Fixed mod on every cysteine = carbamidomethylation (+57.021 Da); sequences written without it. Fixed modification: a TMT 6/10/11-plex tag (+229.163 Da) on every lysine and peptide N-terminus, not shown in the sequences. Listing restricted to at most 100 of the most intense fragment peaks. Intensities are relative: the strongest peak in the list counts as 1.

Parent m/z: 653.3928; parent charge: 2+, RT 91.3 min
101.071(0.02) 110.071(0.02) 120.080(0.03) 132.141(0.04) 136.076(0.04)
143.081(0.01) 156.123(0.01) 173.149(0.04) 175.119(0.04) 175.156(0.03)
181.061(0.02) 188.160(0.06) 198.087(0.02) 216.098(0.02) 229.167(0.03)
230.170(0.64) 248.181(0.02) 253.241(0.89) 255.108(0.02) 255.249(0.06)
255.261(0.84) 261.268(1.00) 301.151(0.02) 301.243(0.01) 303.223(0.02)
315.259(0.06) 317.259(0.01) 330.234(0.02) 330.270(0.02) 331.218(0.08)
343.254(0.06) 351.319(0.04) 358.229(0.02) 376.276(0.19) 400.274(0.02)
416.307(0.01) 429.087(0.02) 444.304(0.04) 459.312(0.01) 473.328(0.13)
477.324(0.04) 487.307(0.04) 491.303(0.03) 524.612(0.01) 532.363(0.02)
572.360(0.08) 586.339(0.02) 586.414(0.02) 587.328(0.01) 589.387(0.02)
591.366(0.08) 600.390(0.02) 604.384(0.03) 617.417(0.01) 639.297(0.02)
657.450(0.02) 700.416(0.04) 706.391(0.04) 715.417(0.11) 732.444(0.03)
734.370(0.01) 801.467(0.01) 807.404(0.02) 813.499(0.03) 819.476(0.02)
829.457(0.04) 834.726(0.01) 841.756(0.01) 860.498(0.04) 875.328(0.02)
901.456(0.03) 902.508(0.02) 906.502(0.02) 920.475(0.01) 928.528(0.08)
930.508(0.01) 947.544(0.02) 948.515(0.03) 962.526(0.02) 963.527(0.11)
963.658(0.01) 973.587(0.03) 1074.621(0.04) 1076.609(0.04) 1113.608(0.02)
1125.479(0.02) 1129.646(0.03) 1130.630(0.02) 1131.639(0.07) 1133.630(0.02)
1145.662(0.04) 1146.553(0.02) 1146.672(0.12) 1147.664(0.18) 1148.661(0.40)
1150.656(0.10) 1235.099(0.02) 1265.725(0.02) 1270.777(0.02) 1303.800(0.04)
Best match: IGSLDNTK, probable
Formula: C51[13C]8H102N12[15N]2O18; Calculated mass: 1304.7706 Da; Backbone bonds with an ion: 7 of 7; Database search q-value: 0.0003; Organism: Mytilus galloprovincialis; Measured neutral mass: 1304.771 Da; Stretches of unproven order: none
Labelled peaks:
230.170,tag ion
315.259,a1
343.254,b1
376.276,y1
400.274,b2
459.312,a3
477.324,y2
487.307,b3
591.366,y3
600.390,b4
706.391,y4
715.417,b5
801.467,y5-H2O
819.476,y5
829.457,b6
902.508,a7
906.502,y6
930.508,b7
963.527,y7

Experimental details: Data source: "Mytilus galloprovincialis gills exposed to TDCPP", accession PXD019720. Species of origin: Mytilus galloprovincialis. Sample details: run type: fraction series; material: gills; mixed conditions: control, solvent control (acetone) and TDCPP 10 µg/L at 7 and 28 days; extract: high pH reversed-phase peptide fraction; fraction: fraction 5. Protease: trypsin. Data were collected on LTQ Orbitrap Elite.